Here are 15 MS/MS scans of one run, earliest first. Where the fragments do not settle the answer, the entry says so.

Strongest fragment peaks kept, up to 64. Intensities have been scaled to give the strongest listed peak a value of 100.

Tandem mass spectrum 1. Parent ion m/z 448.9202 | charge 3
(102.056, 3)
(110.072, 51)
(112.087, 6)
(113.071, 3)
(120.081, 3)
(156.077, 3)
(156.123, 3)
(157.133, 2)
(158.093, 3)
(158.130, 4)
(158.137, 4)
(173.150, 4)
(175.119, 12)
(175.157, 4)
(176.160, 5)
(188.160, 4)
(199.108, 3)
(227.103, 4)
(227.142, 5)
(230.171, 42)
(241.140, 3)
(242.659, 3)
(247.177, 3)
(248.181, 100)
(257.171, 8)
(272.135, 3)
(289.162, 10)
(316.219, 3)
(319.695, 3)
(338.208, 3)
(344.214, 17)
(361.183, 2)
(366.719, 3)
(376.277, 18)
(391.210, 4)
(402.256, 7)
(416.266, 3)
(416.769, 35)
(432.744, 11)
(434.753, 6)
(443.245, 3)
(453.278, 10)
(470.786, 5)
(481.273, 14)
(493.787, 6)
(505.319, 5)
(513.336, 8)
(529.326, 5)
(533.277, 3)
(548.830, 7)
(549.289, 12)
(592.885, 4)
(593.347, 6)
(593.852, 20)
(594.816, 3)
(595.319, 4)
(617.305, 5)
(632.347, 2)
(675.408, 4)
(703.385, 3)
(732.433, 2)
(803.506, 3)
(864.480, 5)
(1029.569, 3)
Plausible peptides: no peptide assigned
Observed mass: 1343.739 Da

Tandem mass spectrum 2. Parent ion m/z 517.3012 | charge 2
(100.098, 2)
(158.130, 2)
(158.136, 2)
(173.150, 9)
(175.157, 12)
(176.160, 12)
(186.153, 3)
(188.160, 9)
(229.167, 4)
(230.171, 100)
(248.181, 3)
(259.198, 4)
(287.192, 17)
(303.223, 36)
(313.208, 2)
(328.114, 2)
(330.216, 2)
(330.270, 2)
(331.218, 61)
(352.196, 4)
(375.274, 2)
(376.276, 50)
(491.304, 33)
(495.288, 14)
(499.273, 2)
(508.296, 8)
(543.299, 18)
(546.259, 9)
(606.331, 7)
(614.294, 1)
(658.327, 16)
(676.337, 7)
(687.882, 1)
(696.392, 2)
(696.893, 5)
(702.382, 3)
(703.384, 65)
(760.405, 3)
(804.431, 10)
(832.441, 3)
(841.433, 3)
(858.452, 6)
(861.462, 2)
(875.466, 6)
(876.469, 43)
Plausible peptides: unassigned
Observed mass: 1032.588 Da

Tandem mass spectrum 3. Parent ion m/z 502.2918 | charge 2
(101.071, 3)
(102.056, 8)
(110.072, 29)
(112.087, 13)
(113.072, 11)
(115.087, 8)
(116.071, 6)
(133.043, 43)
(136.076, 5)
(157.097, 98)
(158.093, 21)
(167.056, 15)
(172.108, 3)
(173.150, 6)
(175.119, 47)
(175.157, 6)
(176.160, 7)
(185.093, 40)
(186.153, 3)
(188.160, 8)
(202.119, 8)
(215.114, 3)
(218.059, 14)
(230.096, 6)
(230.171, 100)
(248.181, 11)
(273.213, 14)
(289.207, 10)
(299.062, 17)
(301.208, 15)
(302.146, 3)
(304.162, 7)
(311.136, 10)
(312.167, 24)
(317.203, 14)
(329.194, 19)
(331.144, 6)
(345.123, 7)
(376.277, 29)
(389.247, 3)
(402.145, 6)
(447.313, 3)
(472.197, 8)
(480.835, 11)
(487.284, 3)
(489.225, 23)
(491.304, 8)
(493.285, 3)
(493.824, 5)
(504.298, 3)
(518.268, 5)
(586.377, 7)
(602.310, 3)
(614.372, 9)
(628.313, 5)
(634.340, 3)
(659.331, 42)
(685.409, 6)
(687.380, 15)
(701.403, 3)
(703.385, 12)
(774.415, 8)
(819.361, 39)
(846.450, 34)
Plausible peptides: unidentified
Observed mass: 1002.569 Da

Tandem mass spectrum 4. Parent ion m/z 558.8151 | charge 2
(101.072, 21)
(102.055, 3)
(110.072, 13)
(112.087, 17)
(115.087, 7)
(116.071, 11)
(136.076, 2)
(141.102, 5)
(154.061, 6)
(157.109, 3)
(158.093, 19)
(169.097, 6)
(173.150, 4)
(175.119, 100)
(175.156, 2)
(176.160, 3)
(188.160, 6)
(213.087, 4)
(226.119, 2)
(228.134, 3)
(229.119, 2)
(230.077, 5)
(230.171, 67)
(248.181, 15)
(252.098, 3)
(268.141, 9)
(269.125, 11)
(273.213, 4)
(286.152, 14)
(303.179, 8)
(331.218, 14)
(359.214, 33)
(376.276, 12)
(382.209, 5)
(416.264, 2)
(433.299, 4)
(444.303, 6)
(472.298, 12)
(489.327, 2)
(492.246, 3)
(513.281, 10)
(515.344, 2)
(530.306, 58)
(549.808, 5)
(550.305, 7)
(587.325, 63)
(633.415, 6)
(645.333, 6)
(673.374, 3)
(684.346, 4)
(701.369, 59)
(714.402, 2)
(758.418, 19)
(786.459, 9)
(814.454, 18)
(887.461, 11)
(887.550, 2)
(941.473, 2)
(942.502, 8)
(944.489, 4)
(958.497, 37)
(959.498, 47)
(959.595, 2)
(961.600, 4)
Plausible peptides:
1) [TMT6plex]-EIDNLQR [probable]
Mods: a TMT 6/10/11-plex tag on the N-terminus; Theoretical neutral mass: 1115.6138 Da; Error: +1.7 ppm; Observed mass: 1115.616 Da
Annotation: {"y1": 175.119, "tag ion": 230.171, "b3": 587.325, "b4": 701.369, "y4": 530.306, "b1": 359.214, "immonium Q": 101.072, "y1-NH3": 158.093, "y6": 758.418, "b5": 814.454, "immonium R-NH3": 112.087, "y2-NH3": 286.152, "a1": 331.218, "b2": 472.298, "y4-NH3": 513.281, "a5": 786.459, "y2": 303.179, "parent-NH3++": 550.305, "a2": 444.303, "y5": 645.333, "parent-H2O++": 549.808, "internal-DN": 230.077, "b4-NH3": 684.346, "internal-NL": 228.134, "a4": 673.374, "y1-H2O": 157.109, "immonium E": 102.055, "internal-ID": 229.119, "y3": 416.264}

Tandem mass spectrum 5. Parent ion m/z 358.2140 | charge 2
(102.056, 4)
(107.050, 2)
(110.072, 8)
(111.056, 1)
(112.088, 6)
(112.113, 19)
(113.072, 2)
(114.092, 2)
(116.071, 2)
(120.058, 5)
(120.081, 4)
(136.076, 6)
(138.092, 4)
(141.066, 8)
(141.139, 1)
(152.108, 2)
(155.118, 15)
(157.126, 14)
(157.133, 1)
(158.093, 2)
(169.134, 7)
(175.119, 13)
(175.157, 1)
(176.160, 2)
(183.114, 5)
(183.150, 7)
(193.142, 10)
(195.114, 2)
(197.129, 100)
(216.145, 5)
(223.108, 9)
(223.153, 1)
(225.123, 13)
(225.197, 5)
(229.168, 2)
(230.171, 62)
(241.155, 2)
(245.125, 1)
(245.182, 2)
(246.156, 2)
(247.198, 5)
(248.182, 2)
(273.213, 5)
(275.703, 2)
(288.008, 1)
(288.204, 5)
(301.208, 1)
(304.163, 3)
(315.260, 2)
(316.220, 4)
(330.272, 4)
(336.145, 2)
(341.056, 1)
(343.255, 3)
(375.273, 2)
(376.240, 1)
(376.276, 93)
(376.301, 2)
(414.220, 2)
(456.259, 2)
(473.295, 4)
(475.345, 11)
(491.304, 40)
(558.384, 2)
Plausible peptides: unassigned
Observed mass: 714.413 Da

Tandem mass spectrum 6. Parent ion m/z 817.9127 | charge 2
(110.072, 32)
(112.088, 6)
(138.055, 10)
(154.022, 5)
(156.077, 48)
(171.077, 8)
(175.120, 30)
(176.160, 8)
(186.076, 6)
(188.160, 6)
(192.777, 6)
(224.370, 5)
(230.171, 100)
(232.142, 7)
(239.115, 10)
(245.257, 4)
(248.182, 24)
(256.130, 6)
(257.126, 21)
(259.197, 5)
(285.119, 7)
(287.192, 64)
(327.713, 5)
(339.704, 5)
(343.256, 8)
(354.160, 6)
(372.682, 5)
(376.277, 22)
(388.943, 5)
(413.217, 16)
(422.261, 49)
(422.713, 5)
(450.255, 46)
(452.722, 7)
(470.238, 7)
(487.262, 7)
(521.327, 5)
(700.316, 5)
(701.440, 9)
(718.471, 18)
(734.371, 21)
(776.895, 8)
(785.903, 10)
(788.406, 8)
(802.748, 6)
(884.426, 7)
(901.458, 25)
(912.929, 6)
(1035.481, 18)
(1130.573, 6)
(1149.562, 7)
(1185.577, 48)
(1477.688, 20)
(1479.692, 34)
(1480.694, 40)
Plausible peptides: no reliable match
Observed mass: 1633.811 Da

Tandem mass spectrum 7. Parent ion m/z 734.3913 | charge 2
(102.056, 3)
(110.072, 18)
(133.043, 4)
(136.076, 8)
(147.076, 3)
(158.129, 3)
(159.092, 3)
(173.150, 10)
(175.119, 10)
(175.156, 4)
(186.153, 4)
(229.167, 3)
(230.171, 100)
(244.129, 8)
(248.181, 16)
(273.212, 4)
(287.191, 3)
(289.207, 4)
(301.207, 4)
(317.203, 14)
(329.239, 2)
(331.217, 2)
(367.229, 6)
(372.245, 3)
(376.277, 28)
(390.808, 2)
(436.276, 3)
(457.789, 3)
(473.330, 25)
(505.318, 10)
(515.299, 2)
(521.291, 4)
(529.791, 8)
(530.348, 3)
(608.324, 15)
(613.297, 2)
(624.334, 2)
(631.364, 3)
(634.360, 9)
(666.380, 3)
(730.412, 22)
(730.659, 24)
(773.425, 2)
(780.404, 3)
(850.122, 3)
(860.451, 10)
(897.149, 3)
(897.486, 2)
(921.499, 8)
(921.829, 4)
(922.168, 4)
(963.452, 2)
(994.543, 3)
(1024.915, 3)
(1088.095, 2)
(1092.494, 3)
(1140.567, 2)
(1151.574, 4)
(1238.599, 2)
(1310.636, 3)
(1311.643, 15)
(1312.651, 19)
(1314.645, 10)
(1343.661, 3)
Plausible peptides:
1) [TMT6plex]-SFGSPEEEK[TMT6plex] [likely]
Observed mass: 1466.768 Da
Annotation: {"tag ion": 230.171, "y1": 376.277, "b4": 608.324, "b1": 317.203, "y2": 505.318, "y5": 860.451, "y3": 634.360, "y8": 1151.574, "a1": 289.207, "b3": 521.291, "a2": 436.276, "immonium E": 102.056, "b8": 1092.494, "b7": 963.452}

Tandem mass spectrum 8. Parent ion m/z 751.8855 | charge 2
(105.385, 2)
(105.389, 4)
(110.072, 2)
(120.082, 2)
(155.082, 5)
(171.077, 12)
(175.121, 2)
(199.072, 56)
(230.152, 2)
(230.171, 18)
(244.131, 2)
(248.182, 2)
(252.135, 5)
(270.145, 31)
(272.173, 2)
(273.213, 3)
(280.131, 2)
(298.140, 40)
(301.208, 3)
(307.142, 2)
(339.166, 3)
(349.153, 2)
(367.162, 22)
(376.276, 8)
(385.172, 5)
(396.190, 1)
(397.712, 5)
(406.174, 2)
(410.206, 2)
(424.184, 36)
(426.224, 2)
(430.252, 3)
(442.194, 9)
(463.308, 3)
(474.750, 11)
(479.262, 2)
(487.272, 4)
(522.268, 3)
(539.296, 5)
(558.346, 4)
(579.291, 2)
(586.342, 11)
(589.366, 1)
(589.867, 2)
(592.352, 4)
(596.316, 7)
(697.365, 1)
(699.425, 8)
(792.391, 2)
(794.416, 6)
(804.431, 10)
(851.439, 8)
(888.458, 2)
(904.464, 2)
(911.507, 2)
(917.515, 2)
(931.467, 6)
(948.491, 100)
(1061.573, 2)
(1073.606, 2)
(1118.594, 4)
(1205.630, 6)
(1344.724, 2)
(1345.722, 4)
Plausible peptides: none found
Observed mass: 1501.756 Da

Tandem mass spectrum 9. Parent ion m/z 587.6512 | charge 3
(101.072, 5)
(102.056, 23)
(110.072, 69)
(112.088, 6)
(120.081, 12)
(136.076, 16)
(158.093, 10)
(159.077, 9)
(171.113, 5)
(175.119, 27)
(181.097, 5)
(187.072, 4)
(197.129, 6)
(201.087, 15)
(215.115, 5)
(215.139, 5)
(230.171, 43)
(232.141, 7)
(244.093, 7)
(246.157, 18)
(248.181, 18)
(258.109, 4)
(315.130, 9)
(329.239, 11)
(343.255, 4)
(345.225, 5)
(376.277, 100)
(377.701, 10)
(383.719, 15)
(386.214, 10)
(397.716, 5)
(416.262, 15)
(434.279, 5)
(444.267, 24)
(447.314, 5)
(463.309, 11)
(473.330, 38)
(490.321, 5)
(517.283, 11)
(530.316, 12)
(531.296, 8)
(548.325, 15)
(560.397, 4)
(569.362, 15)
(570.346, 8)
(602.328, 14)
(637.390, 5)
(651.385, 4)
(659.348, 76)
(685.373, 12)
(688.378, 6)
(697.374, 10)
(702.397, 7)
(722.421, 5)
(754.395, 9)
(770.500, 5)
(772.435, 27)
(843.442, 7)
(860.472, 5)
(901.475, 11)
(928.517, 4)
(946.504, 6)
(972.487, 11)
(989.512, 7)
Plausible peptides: no peptide assigned
Observed mass: 1759.932 Da

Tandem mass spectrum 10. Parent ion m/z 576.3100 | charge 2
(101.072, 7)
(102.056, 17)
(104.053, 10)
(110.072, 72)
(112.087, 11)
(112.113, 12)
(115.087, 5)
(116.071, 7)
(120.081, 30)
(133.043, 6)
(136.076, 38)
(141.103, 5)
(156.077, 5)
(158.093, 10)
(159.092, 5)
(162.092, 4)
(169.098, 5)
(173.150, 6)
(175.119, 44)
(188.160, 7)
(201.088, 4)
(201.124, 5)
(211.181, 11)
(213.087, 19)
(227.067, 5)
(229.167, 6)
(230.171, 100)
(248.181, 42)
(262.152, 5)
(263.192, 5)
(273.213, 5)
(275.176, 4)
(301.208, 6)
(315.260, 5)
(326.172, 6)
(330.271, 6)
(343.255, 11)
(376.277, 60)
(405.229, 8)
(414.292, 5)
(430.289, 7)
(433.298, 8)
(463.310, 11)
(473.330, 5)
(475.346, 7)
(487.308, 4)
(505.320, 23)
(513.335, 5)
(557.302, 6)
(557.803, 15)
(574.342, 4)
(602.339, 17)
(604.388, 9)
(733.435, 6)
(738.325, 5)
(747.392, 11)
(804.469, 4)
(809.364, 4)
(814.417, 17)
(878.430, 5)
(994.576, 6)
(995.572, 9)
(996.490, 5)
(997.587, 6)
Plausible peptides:
1) [TMT6plex]-ALMSDMVR [possible]
Observed mass: 1150.605 Da
Annotation: {"tag ion": 230.171, "y1": 175.119, "immonium R-NH3": 112.087, "b5": 747.392, "immonium M": 104.053, "y1-NH3": 158.093, "y3": 405.229, "b1": 301.208, "a1": 273.213, "b2": 414.292, "y6": 738.325, "b6": 878.430}

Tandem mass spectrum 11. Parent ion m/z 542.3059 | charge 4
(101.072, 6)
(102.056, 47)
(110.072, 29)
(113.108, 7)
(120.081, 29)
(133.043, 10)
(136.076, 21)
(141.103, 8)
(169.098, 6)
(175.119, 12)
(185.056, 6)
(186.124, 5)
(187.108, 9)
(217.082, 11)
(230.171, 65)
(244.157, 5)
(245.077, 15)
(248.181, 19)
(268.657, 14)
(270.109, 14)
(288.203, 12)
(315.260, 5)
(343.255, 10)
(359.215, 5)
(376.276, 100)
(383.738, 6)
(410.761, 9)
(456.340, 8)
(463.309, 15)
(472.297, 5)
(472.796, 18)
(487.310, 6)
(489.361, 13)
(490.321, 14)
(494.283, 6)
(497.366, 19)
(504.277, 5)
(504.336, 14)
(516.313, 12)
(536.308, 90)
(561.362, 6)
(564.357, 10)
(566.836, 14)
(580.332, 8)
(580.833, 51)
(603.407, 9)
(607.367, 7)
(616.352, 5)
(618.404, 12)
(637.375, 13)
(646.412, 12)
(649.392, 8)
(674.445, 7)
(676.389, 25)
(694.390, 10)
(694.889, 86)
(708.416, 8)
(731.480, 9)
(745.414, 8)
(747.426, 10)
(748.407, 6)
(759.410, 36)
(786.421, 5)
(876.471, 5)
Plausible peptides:
1) [TMT6plex]-EK[TMT6plex]VESELDEIC[Carbamidomethyl]K[TMT6plex] [confident]
Mods: a TMT 6/10/11-plex tag on the N-terminus, a TMT 6/10/11-plex tag on K2, carbamidomethylation on C11 and a TMT 6/10/11-plex tag on K12; Theoretical neutral mass: 2165.1858 Da; Error: +4.0 ppm; Observed mass: 2165.194 Da
Annotation: {"y1": 376.276, "y2": 536.308, "b8++": 694.889, "tag ion": 230.171, "b6++": 580.833, "immonium E": 102.056, "b9++": 759.410, "b4++": 472.796, "internal-DE": 245.077, "y2++": 268.657, "b7++": 637.375, "b5++": 516.313, "internal-ES": 217.082, "immonium C(cam)": 133.043, "y3": 649.392, "b1": 359.215}

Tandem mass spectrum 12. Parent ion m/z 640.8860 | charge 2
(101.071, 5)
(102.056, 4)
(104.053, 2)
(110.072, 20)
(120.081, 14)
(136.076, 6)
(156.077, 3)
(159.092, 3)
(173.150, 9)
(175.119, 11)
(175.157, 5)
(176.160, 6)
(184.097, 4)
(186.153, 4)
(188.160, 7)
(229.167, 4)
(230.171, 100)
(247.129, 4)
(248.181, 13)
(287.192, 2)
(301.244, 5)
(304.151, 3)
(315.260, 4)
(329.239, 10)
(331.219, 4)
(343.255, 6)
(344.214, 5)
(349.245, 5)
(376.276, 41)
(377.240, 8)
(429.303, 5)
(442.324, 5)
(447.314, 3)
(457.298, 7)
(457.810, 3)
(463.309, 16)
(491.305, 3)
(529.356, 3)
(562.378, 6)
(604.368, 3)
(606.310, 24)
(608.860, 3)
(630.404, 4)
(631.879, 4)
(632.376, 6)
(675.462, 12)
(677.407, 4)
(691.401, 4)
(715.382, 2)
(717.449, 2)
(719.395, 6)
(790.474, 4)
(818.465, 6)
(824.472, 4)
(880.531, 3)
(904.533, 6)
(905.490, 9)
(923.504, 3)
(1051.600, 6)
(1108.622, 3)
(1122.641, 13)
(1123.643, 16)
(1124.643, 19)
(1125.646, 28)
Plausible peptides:
1) [TMT6plex]-FNDLVSK[TMT6plex] [likely]
Observed mass: 1279.757 Da
Annotation: {"tag ion": 230.171, "y1": 376.276, "b3": 606.310, "y2": 463.309, "immonium F": 120.081, "y4": 675.462, "b6": 905.490, "b1": 377.240, "b4": 719.395, "b5": 818.465, "y3": 562.378, "parent-NH3++": 632.376, "y6": 904.533, "a1": 349.245, "a4": 691.401, "parent-H2O++": 631.879, "a5": 790.474}

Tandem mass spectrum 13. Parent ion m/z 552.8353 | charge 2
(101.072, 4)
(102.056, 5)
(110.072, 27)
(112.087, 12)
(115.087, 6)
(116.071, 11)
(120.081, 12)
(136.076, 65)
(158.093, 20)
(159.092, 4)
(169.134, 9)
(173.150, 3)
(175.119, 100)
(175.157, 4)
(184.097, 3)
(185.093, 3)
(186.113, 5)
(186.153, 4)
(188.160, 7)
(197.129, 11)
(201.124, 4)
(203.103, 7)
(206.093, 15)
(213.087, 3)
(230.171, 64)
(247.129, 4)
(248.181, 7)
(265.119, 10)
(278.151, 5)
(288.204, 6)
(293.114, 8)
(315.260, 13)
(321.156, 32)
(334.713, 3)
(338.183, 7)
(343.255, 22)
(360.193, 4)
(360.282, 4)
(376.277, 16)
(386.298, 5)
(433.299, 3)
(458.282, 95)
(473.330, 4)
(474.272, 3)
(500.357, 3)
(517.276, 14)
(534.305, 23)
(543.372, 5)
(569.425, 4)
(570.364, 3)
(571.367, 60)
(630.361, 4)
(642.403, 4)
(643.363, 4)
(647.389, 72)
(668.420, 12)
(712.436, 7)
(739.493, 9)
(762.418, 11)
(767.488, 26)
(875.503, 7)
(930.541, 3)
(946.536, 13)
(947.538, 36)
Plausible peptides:
1) [TMT6plex]-LDIPVYR [probable]
Mods: a TMT 6/10/11-plex tag on the N-terminus; Theoretical neutral mass: 1103.6542 Da; Error: +1.7 ppm; Observed mass: 1103.656 Da
Annotation: {"y1": 175.119, "b2": 458.282, "y5": 647.389, "immonium Y": 136.076, "tag ion": 230.171, "b3": 571.367, "y2-NH3": 321.156, "b5": 767.488, "y4": 534.305, "b1": 343.255, "y1-NH3": 158.093, "y4-NH3": 517.276, "a1": 315.260, "immonium R-NH3": 112.087, "b4": 668.420, "y6": 762.418, "internal-PV": 197.129, "a5": 739.493, "internal-PV-CO": 169.134, "y2": 338.183, "a3": 543.372, "y5-NH3": 630.361, "internal-PVY": 360.193}

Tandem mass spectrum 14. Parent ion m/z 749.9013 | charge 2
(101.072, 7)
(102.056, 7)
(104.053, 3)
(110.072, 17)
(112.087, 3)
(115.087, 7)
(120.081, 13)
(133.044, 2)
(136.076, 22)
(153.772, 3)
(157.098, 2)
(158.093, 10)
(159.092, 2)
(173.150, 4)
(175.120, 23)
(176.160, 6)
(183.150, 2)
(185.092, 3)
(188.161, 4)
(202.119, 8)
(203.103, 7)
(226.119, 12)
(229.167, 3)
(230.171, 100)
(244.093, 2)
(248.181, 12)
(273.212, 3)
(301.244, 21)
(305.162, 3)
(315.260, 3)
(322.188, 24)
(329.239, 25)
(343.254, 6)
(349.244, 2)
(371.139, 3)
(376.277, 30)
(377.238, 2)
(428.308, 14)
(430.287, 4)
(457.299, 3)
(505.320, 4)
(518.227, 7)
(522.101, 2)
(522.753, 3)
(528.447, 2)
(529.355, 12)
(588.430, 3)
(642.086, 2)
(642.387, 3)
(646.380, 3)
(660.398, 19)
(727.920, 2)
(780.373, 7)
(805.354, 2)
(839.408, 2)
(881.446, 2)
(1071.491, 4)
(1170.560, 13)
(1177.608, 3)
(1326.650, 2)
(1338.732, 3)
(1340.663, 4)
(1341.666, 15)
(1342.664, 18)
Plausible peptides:
1) [TMT6plex]-VVTMPQYEFR [likely]
Observed mass: 1497.788 Da
Annotation: {"tag ion": 230.171, "b1": 329.239, "y2": 322.188, "y1": 175.120, "immonium Y": 136.076, "a1": 301.244, "b4": 660.398, "b2": 428.308, "y9": 1170.560, "immonium F": 120.081, "b3": 529.355, "y1-NH3": 158.093, "immonium E": 102.056, "internal-PQYE": 518.227, "immonium Q": 101.072, "y8": 1071.491, "immonium M": 104.053, "b8": 1177.608, "y2-NH3": 305.162, "b4-H2O": 642.387, "immonium R-NH3": 112.087, "y6": 839.408}

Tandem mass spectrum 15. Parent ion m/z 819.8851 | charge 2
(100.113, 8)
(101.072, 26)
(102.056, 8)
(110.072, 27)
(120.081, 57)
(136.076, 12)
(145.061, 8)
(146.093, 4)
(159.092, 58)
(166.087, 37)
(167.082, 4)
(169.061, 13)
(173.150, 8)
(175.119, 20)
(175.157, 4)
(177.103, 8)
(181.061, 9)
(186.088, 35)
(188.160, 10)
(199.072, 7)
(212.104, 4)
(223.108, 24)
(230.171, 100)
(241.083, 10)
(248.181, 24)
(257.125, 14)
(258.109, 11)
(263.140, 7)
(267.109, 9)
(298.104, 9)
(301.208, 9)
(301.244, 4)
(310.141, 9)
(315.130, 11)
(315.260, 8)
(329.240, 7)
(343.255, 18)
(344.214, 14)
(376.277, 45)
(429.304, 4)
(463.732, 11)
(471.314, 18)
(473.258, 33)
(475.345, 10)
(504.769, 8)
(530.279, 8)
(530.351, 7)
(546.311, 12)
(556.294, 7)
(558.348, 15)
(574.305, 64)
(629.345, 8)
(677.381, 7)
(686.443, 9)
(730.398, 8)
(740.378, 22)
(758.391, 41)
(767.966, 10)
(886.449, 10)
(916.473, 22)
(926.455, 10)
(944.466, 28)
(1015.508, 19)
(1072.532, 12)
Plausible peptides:
1) [TMT6plex]-NETPSWAGQESGF [confident]
Mods: a TMT 6/10/11-plex tag on the N-terminus; Theoretical neutral mass: 1637.7525 Da; Error: +1.9 ppm; Observed mass: 1637.756 Da
Annotation: {"tag ion": 230.171, "b3": 574.305, "immonium W": 159.092, "immonium F": 120.081, "b5": 758.391, "y1": 166.087, "internal-GQ": 186.088, "b2": 473.258, "b6": 944.466, "immonium Q": 101.072, "y2": 223.108, "a6": 916.473, "b5-H2O": 740.378, "b7": 1015.508, "b1": 344.214, "internal-AGQ": 257.125, "b8": 1072.532, "a3": 546.311, "internal-QE": 258.109, "internal-GQE": 315.130, "b6-H2O": 926.455, "y3": 310.141, "internal-SG": 145.061, "a5": 730.398, "immonium E": 102.056, "b3-H2O": 556.294}

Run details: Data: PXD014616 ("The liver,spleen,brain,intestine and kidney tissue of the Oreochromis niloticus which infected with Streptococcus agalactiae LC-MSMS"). The biological source of the sample is Oreochromis niloticus niloticus. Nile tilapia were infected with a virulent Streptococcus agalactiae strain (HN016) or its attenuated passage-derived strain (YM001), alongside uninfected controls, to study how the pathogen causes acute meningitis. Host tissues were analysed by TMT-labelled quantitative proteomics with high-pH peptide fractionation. Sample conditions: fraction: 5. Cleaved with trypsin. Measured on Q Exactive (HCD).